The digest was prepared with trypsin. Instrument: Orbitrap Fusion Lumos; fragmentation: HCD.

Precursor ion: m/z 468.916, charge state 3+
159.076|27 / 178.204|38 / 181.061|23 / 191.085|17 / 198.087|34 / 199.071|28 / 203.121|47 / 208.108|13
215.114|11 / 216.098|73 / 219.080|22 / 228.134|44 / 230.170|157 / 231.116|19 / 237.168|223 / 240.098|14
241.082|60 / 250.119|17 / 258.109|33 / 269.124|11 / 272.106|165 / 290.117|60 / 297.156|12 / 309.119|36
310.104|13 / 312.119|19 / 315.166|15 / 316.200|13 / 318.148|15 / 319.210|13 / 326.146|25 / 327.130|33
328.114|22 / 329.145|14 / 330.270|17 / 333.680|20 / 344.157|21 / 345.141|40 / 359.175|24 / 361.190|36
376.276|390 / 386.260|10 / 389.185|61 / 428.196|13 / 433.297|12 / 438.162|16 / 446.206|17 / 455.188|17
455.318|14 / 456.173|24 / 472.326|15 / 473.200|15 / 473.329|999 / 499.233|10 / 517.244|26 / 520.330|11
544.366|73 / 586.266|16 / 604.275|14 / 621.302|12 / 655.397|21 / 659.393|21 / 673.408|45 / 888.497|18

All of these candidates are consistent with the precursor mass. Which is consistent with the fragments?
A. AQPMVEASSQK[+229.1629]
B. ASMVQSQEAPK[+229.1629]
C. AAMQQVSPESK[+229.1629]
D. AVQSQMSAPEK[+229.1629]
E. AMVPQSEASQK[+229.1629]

B fits best. Series b and y, matched ions: 3 for A, 11 for B, 1 for C, 2 for D and 1 for E.

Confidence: 0.99
Labelled peaks: 159.076 b2 | 191.085 internal SM-CO | 198.087 internal QS-H2O | 203.121 internal MV-CO | 216.098 internal QS | 219.080 internal SM | 228.134 internal VQ | 230.170 tag ion | 231.116 internal MV | 237.168 y2(2+) | 240.098 internal QE-H2O | 258.109 internal QE | 272.106 b3-H2O | 290.117 b3 | 297.156 internal VQS-H2O | 315.166 internal VQS | 318.148 internal SMV | 326.146 internal QSQ-H2O | 327.130 internal SQE-H2O | 329.145 internal QEA | 344.157 internal QSQ | 345.141 internal SQE | 359.175 internal MVQ | 361.190 a4 | 376.276 y1 | 389.185 b4 | 446.206 internal SMVQ | 455.318 y2-H2O | 473.200 internal QSQE | 473.329 y2 | 499.233 b5-H2O | 517.244 b5 | 544.366 y3 | 586.266 b6-H2O | 604.275 b6 | 655.397 y4-H2O | 673.408 y4 | 888.497 y6